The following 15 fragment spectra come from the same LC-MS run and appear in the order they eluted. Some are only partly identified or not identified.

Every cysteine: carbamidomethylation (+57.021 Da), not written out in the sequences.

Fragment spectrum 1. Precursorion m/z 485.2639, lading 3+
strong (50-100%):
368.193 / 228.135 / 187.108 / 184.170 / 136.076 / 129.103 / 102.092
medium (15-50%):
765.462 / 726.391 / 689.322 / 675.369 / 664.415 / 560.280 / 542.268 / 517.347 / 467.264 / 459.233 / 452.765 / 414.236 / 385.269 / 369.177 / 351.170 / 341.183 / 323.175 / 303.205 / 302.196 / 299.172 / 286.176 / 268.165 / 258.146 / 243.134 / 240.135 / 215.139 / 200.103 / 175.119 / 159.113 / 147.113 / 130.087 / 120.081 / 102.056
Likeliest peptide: YKGHPPVLASEGAK 60% or other 40%
Explained peaks:
m/z 147.11: y1
m/z 675.37: y7
m/z 129.10: y1-H2O
m/z 130.09: y1-NH3
m/z 258.15: y3-NH3
m/z 102.06: imm E
m/z 136.08: imm Y

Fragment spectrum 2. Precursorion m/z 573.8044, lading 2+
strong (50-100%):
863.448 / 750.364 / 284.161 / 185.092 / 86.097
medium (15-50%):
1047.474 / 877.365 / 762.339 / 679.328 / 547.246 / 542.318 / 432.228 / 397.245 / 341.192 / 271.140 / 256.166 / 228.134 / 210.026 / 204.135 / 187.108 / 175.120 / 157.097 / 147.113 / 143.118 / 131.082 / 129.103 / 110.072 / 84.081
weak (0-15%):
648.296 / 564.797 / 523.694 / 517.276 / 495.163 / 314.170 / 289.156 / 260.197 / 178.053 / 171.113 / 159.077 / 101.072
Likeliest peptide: (+42.01)-AAVLASNHHGK 99%
Cleavages seen: 8 of 10
Explained peaks:
m/z 147.11: y1
m/z 204.14: y2
m/z 341.19: y3
m/z 679.33: y6
m/z 750.36: y7
m/z 863.45: y8
m/z 432.23: y8(2+)
m/z 517.28: y10(2+)
m/z 185.09: b2
m/z 284.16: b3
m/z 397.25: b4
m/z 129.10: y1-H2O
m/z 187.11: y2-NH3
m/z 157.10: a2
m/z 256.17: a3
m/z 564.80: prec-H2O(2+)
m/z 131.08: AS-CO internal
m/z 143.12: AV-CO internal
m/z 159.08: AS internal
m/z 171.11: AV internal
m/z 84.08: imm K-NH3
m/z 86.10: imm L/I
m/z 110.07: imm H
Probable co-eluting peptide: VGIDNTEENR, 2+, precursor 573.77. Ions: y1 175.12, y4 547.25, y5 648.30, y6 762.34, y7 877.37, y9 1047.47

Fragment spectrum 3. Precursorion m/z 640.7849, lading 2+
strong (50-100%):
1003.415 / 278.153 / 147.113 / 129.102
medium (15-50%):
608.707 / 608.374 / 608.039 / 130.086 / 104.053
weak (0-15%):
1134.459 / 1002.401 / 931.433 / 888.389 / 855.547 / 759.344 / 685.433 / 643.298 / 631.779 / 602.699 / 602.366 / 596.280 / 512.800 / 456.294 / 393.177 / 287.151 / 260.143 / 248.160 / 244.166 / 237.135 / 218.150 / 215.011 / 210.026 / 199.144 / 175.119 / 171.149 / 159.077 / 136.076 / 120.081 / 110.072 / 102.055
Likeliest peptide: FREYYEDMK 99%
Cleavages seen: 5 of 8
Explained peaks:
m/z 147.11: y1
m/z 278.15: y2
m/z 393.18: y3
m/z 596.28: b4
m/z 759.34: b5
m/z 888.39: b6
m/z 1003.42: b7
m/z 1134.46: b8
m/z 129.10: y1-H2O
m/z 130.09: y1-NH3
m/z 260.14: y2-H2O
m/z 287.15: b2-NH3
m/z 631.78: prec-H2O(2+)
m/z 102.06: imm E
m/z 104.05: imm M
m/z 120.08: imm F
m/z 136.08: imm Y

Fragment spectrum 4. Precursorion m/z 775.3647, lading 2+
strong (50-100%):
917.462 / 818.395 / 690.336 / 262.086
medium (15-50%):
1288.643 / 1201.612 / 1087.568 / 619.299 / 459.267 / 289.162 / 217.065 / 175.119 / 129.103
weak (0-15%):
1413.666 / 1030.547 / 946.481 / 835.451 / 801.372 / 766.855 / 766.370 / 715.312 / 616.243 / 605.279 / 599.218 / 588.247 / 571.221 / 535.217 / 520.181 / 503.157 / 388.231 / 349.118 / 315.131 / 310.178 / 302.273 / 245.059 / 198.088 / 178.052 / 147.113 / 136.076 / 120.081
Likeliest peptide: M(+15.99)NSNGLVQACAVNR 99%
Cleavages seen: 12 of 13
Explained peaks:
m/z 175.12: y1
m/z 289.16: y2
m/z 388.23: y3
m/z 459.27: y4
m/z 619.30: y5
m/z 690.34: y6
m/z 818.40: y7
m/z 917.46: y8
m/z 1030.55: y9
m/z 1087.57: y10
m/z 1201.61: y11
m/z 1288.64: y12
m/z 262.09: b2
m/z 349.12: b3
m/z 520.18: b5
m/z 801.37: y7-NH3
m/z 198.09: b2-CH4SO
m/z 245.06: b2-NH3
m/z 503.16: b5-NH3
m/z 616.24: b6-NH3
m/z 715.31: b7-NH3
m/z 766.86: prec-NH3(2+)

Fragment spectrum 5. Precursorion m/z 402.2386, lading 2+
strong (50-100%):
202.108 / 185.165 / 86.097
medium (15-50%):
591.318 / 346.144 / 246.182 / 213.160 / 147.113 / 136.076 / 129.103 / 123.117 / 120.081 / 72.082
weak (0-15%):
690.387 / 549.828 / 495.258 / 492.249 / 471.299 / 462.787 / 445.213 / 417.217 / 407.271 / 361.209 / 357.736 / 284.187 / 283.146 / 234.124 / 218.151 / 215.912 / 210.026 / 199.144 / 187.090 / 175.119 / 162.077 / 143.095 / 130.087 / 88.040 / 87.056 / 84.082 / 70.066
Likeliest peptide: IVVMDVK 99%
Cleavages seen: 6 of 6
Explained peaks:
m/z 147.11: y1
m/z 246.18: y2
m/z 361.21: y3
m/z 492.25: y4
m/z 591.32: y5
m/z 690.39: y6
m/z 213.16: b2
m/z 129.10: y1-H2O
m/z 130.09: y1-NH3
m/z 185.17: a2
m/z 199.14: VV internal
m/z 346.14: VMD internal
m/z 445.21: VVMD internal
m/z 72.08: imm V
m/z 84.08: imm K-NH3
m/z 86.10: imm L/I
m/z 88.04: imm D

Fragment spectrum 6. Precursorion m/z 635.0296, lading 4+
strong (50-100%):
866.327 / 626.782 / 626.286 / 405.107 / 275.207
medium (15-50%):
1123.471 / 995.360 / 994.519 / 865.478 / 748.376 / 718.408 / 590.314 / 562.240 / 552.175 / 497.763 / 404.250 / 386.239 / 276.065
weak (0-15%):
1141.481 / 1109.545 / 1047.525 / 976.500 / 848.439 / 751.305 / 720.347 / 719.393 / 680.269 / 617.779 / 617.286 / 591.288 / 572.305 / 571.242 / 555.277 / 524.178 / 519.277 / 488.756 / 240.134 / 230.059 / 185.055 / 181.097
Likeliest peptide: YCTNMEKGDPYMADIANNCK(+14.02)K 55% or YCTNMEKGDPYMADIANNCKK(+14.02) 5% or other 40%
Explained peaks under the best match:
m/z 748.38: y6
m/z 976.50: y8
m/z 1047.53: y9
m/z 680.27: b11(2+)

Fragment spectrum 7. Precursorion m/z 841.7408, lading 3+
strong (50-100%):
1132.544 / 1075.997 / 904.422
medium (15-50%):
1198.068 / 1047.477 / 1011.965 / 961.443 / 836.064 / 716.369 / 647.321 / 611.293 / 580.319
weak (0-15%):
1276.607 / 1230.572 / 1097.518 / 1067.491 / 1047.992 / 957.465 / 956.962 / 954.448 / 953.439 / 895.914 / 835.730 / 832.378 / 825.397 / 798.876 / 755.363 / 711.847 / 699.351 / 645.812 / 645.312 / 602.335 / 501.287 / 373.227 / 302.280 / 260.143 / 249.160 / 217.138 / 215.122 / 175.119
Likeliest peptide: KMLGATNPNSSEPGSLRGDYCIR 99%
Cleavages seen: 13 of 22
Explained peaks:
m/z 175.12: y1
m/z 611.29: y4
m/z 647.32: y11(2+)
m/z 711.85: y12(2+)
m/z 755.36: y13(2+)
m/z 798.88: y14(2+)
m/z 904.42: y16(2+)
m/z 961.44: y17(2+)
m/z 1011.97: y18(2+)
m/z 1047.48: y19(2+)
m/z 1076.00: y20(2+)
m/z 1132.54: y21(2+)
m/z 1198.07: y22(2+)
m/z 260.14: b2
m/z 373.23: b3
m/z 501.29: b5
m/z 602.34: b6
m/z 716.37: b7
m/z 1230.57: b12
m/z 956.96: b19(2+)
m/z 1276.61: y11-NH3
m/z 895.91: y16-NH3(2+)
m/z 1067.49: y20-NH3(2+)
m/z 699.35: b7-NH3
m/z 835.73: prec-H2O(3+)
m/z 836.06: prec-NH3(3+)
m/z 957.47: b19(2+) isotope

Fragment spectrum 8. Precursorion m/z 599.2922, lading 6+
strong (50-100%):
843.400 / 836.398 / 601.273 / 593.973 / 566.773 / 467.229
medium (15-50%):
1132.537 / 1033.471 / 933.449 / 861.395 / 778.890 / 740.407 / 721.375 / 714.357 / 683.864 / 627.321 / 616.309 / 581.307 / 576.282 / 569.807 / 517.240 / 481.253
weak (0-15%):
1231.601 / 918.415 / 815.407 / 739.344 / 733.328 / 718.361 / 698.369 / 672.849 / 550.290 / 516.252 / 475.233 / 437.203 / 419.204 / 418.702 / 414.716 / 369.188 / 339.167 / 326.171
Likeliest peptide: YDTVHGKYDGTVEVDGM(+15.99)DLILDGQRVPTSHTR 60% or other 40%
Explained peaks:
m/z 569.81: y10(2+)
m/z 627.32: y11(2+)
m/z 683.86: y12(2+)
m/z 740.41: y13(2+)
m/z 733.33: b13(2+)

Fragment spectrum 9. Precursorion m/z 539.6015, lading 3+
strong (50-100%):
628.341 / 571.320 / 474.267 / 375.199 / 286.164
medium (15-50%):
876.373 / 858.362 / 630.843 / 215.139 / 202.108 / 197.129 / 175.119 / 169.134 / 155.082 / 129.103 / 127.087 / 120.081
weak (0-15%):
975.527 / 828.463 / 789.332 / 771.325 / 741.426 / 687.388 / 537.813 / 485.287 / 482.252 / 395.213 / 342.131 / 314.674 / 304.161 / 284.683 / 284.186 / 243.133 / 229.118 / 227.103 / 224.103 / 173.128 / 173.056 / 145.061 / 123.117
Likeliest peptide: DGPEDKFSLGPVAER 99%
Cleavages seen: 10 of 14
Explained peaks:
m/z 175.12: y1
m/z 304.16: y2
m/z 375.20: y3
m/z 474.27: y4
m/z 571.32: y5
m/z 286.16: y5(2+)
m/z 628.34: y6
m/z 314.67: y6(2+)
m/z 741.43: y7
m/z 828.46: y8
m/z 975.53: y9
m/z 482.25: y13(3+)
m/z 173.06: b2
m/z 876.37: b8
m/z 771.33: b7-H2O
m/z 858.36: b8-H2O
m/z 145.06: a2
m/z 127.09: GP-CO internal
m/z 155.08: GP internal
m/z 169.13: PV-CO internal
m/z 197.13: PV internal
m/z 227.10: PE internal
m/z 342.13: PED internal
m/z 120.08: imm F

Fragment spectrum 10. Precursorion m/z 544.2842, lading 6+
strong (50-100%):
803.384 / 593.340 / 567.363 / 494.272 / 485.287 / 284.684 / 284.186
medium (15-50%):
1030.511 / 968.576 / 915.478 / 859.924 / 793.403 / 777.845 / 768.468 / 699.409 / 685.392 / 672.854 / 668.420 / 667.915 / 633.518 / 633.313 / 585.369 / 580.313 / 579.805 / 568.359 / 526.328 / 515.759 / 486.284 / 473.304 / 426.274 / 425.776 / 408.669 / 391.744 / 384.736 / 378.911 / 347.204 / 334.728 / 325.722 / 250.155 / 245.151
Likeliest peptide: VGIMQHIERHPGSFDIVSVKDGAGHVFATR 60% or other 40%
Explained peaks:
m/z 347.20: y3
m/z 494.27: y4
m/z 593.34: y5
m/z 915.48: y9
m/z 1030.51: y10
m/z 515.76: y10(2+)
m/z 579.81: y11(2+)
m/z 672.85: y13(2+)
m/z 580.31: y11(2+) isotope

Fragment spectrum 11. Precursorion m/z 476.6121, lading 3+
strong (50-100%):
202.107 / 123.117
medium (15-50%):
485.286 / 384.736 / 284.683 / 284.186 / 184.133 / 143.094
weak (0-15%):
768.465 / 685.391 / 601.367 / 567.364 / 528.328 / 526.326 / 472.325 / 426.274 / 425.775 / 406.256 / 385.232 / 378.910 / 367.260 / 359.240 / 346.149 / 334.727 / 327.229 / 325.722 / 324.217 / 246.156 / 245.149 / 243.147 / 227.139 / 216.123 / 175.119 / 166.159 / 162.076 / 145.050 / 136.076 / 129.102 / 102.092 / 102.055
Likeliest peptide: KASILNAEELLAR 90%
Cleavages seen: 5 of 12
Explained peaks:
m/z 175.12: y1
m/z 246.16: y2
m/z 359.24: y3
m/z 472.33: y4
m/z 601.37: y5
m/z 102.06: imm E

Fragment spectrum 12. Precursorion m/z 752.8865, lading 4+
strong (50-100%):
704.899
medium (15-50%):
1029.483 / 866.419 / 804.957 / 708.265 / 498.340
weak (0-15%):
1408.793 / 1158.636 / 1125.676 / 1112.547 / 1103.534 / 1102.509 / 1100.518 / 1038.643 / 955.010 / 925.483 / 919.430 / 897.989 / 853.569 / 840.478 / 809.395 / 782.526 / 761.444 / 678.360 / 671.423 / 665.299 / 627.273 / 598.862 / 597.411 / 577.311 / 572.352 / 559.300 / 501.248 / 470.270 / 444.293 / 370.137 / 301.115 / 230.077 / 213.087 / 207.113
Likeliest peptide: AGPHTITMGYANDASLPDASGGAAGKVPLLR 99%
Cleavages seen: 18 of 30
Explained peaks:
m/z 498.34: y4
m/z 597.41: y5
m/z 782.53: y7
m/z 853.57: y8
m/z 1038.64: y11
m/z 1125.68: y12
m/z 598.86: y13(2+)
m/z 1408.79: y15
m/z 704.90: y15(2+)
m/z 470.27: y15(3+)
m/z 761.44: y16(2+)
m/z 804.96: y17(2+)
m/z 840.48: y18(2+)
m/z 897.99: y19(2+)
m/z 955.01: y20(2+)
m/z 577.31: b6
m/z 678.36: b7
m/z 809.40: b8
m/z 866.42: b9
m/z 1029.48: b10
m/z 1100.52: b11
m/z 665.30: b13(2+)
m/z 559.30: b6-H2O
m/z 213.09: PD internal
m/z 230.08: ND internal
m/z 301.12: AND internal

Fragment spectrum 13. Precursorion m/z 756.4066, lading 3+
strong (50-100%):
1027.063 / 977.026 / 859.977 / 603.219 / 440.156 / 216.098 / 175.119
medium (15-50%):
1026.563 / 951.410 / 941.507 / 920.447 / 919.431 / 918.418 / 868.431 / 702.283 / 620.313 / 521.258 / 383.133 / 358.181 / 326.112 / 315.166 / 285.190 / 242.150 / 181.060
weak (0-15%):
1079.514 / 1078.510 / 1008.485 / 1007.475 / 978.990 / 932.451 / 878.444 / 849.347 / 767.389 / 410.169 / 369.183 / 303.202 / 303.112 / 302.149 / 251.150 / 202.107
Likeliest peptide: SQVAYGSVGEVDRFEKLVGVK 90%
Cleavages seen: 5 of 20
Explained peaks:
m/z 303.20: y3
m/z 859.98: y16(2+)
m/z 941.51: y17(2+)
m/z 977.03: y18(2+)
m/z 1026.56: y19(2+)
m/z 216.10: b2
m/z 315.17: b3
m/z 285.19: y3-H2O
m/z 1027.06: y19(2+) isotope

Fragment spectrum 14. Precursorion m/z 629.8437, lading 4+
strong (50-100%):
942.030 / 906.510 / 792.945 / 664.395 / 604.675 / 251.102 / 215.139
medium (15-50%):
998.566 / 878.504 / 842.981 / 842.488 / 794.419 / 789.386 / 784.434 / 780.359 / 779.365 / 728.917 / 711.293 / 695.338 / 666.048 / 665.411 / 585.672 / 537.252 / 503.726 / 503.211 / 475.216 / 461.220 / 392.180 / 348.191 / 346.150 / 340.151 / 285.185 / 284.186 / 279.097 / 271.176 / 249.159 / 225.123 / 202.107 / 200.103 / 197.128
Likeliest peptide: ELDYLAGAVQEPKRPFAAIVGGSK 90%
Cleavages seen: 9 of 23
Explained peaks:
m/z 348.19: y4
m/z 664.40: y13(2+)
m/z 728.92: y14(2+)
m/z 792.95: y15(2+)
m/z 842.49: y16(2+)
m/z 585.67: y17(3+)
m/z 906.51: y18(2+)
m/z 604.68: y18(3+)
m/z 942.03: y19(2+)
m/z 998.57: y20(2+)
m/z 666.05: y20(3+)
m/z 784.43: y15-NH3(2+)
m/z 225.12: b2-H2O
m/z 340.15: b3-H2O
m/z 503.21: b4-H2O
m/z 215.14: a2
m/z 200.10: AGA internal
m/z 251.10: DY-CO internal
m/z 279.10: DY internal
m/z 392.18: LDY internal

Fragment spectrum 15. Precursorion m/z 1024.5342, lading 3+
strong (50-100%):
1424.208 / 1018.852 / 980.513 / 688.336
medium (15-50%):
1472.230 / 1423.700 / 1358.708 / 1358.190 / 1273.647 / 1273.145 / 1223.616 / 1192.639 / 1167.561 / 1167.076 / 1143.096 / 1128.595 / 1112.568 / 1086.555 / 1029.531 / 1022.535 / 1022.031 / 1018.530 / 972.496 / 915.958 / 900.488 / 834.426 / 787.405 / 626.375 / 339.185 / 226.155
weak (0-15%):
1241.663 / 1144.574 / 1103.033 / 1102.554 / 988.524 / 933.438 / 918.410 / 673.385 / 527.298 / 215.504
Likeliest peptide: KPMGLVLEEDERGNVYIVEIVPGSNASR 99%
Cleavages seen: 15 of 27
Explained peaks:
m/z 688.34: y7
m/z 787.41: y8
m/z 900.49: y9
m/z 1029.53: y10
m/z 1128.60: y11
m/z 1241.66: y12
m/z 980.51: y18(2+)
m/z 1102.55: y20(2+)
m/z 1167.08: y21(2+)
m/z 1223.62: y22(2+)
m/z 1273.15: y23(2+)
m/z 1358.19: y25(2+)
m/z 1423.70: y26(2+)
m/z 1472.23: y27(2+)
m/z 226.16: b2
m/z 527.30: b5
m/z 626.38: b6
m/z 1112.57: b10
m/z 834.43: b15(2+)
m/z 915.96: b16(2+)
m/z 972.50: b17(2+)
m/z 1022.03: b18(2+)
m/z 1086.56: b19(2+)
m/z 1143.10: b20(2+)
m/z 1192.64: b21(2+)
m/z 339.19: b3-H2O
m/z 1018.53: prec-H2O(3+)
m/z 1018.85: prec-NH3(3+)
m/z 1022.54: b18(2+) isotope
m/z 1273.65: y23(2+) isotope
m/z 1424.21: y26(2+) isotope

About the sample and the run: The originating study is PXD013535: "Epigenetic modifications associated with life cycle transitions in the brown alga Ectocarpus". Sample: Ectocarpus siliculosus. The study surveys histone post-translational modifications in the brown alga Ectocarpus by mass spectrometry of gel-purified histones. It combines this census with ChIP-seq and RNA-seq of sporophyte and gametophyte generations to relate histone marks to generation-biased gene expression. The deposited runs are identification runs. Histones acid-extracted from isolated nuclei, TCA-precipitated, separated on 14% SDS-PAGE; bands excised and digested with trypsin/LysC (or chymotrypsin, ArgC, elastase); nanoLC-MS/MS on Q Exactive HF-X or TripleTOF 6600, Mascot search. Sample conditions: strain: Ec32; material: histones from isolated nuclei; extract: acid-extracted histones, SDS-PAGE gel band, protease digest. The enzyme used for digestion was trypsin. Instrument: Q Exactive HF-X, HCD.